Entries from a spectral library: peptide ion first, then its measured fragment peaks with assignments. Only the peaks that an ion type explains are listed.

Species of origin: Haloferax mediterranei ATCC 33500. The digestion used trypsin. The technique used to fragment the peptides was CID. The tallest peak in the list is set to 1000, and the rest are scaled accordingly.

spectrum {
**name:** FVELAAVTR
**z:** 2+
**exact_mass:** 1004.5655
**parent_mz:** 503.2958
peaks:
72.079 Th, 521 "Imm-V" / 86.095 Th, 196 "Imm-L/I" / 102.053 Th, 112 "Imm-E" / 120.081 Th, 676 "Imm-F"
201.123 Th, 151 "internal VT" / 219.149 Th, 1000 "a(2)" / 243.133 Th, 150 "internal EL" / 247.144 Th, 713 "b(2)"
258.159 Th, 98 "y(2)-H2O" / 358.215 Th, 106 "y(3)-NH3" / 375.234 Th, 103 "y(3)" / 376.183 Th, 101 "b(3)"
446.269 Th, 301 "y(4)" / 489.272 Th, 165 "b(4)" / 517.307 Th, 479 "y(5)" / 630.396 Th, 210 "y(6)"
759.442 Th, 954 "y(7)" / 858.504 Th, 97 "y(8)"
}
Chance of being right: 0.90

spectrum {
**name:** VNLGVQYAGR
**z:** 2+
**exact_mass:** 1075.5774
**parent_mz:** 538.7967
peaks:
72.079 Th, 909 "Imm-V" / 86.096 Th, 294 "Imm-L/I" / 214.117 Th, 1000 "b(2)" / 327.207 Th, 181 "b(3)"
367.195 Th, 218 "b(4)-NH3" / 384.220 Th, 145 "b(4)" / 466.240 Th, 590 "y(4)" / 483.296 Th, 179 "b(5)"
577.281 Th, 144 "y(5)-NH3" / 594.305 Th, 588 "y(5)" / 750.386 Th, 686 "y(7)" / 863.475 Th, 636 "y(8)"
}
Chance of being right: 0.99

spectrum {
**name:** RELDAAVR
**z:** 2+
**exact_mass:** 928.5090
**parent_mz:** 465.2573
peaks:
175.118 Th, 638 "y(1)" / 257.155 Th, 323 "y(2)-NH3" / 286.149 Th, 278 "b(2)" / 371.230 Th, 595 "a(3)"
416.262 Th, 464 "y(4)" / 514.260 Th, 1000 "b(4)" / 531.283 Th, 248 "y(5)" / 568.268 Th, 349 "b(5)-NH3"
}
Chance of being right: 0.90